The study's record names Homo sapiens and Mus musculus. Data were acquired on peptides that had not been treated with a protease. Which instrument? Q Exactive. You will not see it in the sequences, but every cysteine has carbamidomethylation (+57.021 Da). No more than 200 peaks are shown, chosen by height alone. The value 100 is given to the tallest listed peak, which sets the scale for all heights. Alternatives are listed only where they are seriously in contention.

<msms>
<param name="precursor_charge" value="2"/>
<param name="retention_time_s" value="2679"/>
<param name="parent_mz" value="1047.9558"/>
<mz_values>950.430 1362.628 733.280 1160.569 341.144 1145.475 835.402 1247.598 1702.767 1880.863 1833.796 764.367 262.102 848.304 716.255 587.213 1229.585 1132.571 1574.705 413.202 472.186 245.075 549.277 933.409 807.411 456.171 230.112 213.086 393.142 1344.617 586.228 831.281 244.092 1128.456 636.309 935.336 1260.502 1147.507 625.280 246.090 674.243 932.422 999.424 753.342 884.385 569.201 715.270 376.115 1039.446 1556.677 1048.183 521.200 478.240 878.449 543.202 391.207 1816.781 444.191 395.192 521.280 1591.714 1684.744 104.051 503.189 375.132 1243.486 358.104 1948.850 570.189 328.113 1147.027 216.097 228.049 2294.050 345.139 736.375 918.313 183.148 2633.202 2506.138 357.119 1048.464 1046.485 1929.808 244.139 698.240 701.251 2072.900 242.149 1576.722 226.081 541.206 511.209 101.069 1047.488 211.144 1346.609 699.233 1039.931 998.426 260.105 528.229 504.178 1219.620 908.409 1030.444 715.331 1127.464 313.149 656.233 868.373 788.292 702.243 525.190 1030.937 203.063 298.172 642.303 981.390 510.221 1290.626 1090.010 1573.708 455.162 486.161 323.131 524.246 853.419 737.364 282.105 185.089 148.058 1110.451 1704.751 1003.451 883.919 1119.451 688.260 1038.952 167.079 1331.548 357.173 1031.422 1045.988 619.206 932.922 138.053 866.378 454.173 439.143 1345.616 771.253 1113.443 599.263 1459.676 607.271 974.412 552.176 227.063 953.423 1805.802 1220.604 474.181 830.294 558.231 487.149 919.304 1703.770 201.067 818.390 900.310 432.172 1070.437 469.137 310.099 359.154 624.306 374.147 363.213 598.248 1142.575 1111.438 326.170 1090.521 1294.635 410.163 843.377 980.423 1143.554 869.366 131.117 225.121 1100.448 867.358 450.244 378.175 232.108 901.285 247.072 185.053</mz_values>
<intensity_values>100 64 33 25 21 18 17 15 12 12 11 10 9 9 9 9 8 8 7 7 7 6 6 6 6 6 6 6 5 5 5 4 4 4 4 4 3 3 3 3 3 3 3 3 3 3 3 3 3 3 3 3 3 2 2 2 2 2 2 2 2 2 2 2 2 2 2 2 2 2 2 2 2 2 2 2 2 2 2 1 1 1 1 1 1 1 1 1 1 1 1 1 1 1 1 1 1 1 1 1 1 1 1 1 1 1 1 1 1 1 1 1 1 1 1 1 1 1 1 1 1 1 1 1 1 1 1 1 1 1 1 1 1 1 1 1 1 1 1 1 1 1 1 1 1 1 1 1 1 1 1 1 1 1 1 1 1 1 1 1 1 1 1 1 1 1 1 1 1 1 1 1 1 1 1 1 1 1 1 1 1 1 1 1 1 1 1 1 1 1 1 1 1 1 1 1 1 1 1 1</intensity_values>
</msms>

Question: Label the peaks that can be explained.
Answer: y1 +E at 148.058, y2 +N at 262.102, y3 +M at 393.142, y4 +Q at 521.200, y6 +PD at 733.280, y7 +D at 848.304, y8 +S at 935.336, y10 +PL at 1145.475, y11 +D at 1260.502, y12 +A at 1331.548, b2 +RS at 244.139, b3 +F at 391.207, b4 +S at 478.240, b5 +A at 549.277, b6 +S at 636.309, b7 +Q at 764.367, b8 +A at 835.402, b9 +D at 950.430, b10 2+ +P at 524.246, b11 +L at 1160.569, b12 +S at 1247.598, b12 2+ at 624.306, b13 +D at 1362.628, b14 +P at 1459.676, b15 +D at 1574.705, b16 +Q at 1702.767, b17 +M at 1833.796, y2-H2O at 244.092, y2-NH3 at 245.075, y3-H2O at 375.132, y3-NH3 at 376.115, y4-H2O at 503.189, y4-NH3 at 504.178, y5-NH3 at 619.206, y6-H2O at 715.270, y6-NH3 at 716.255, y7-H2O at 830.294, y7-NH3 at 831.281, y8-NH3 at 918.313, y10-H2O at 1127.464, y10-NH3 at 1128.456, y11-NH3 at 1243.486, b9-H2O at 932.422, b9-NH3 at 933.409, b10-NH3 at 1030.444, b12-H2O at 1229.585, b13-H2O at 1344.617, b15-H2O at 1556.677, b16-H2O at 1684.744, b16-NH3 2+ at 843.377, b17-NH3 at 1816.781, b17-H2O 2+ at 908.409, a3 at 363.213, a4 at 450.244, a5 at 521.280, a7 at 736.375, a8 at 807.411, a11 at 1132.571, a17 at 1805.802, precursor-H2O 2+ at 1038.952, precursor-NH3 2+ at 1039.446, int(PL-CO) at 183.148, int(PL) at 211.144, int(DP) at 213.086, int(SQ) at 216.097, int(QM-CO) at 232.108, int(MN) at 246.090, int(QM) at 260.105, int(DPL) at 326.170, int(DPD) at 328.113, int(PDQ) at 341.144, int(QMN) at 374.147, int(DPLS) at 413.202, int(DPDQ) at 456.171, int(PDQM) at 472.186, int(PDQMN) at 586.228, int(PLSDPD) at 625.280, M immonium at 104.051, b13-H2O isotope at 1345.616, b16 isotope at 1703.770

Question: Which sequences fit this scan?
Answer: RSFSASQADPLSDPDQMNE
Certainty: 0.99
Other contenders: -

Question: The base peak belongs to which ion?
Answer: m/z 950.430 is identified as b9, representing the first 9 residues (RSFSASQAD), charge 1+.

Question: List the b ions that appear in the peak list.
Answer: b2, b3, b4, b5, b6, b7, b8, b9, b10, b11, b12, b13, b14, b15, b16 and b17.

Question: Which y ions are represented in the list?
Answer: y1, y2, y3, y4, y6, y7, y8, y10, y11 and y12.